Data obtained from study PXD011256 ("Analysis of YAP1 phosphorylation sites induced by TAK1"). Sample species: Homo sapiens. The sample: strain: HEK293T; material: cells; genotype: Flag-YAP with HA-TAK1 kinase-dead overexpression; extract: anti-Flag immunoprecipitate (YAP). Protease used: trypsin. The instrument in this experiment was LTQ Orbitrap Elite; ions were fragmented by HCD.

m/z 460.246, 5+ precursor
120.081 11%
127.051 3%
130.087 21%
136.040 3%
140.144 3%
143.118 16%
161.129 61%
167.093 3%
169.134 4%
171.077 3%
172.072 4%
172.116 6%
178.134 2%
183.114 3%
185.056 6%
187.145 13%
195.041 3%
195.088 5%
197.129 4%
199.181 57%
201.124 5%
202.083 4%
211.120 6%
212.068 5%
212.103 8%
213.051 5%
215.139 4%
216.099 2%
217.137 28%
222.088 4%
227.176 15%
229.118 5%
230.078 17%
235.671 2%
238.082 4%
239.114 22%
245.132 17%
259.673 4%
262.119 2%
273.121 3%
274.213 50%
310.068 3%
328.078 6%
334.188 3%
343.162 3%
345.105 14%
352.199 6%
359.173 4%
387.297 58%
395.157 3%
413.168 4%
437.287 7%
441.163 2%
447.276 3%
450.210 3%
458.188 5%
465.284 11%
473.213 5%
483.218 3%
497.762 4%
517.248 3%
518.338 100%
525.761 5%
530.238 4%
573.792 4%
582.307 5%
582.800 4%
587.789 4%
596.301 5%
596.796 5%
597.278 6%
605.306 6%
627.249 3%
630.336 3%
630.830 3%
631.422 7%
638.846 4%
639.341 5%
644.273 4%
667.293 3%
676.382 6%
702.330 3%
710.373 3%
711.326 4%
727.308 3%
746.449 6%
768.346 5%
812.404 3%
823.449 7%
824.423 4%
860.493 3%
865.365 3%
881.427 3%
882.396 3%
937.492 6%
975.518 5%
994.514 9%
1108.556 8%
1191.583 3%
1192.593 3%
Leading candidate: not identified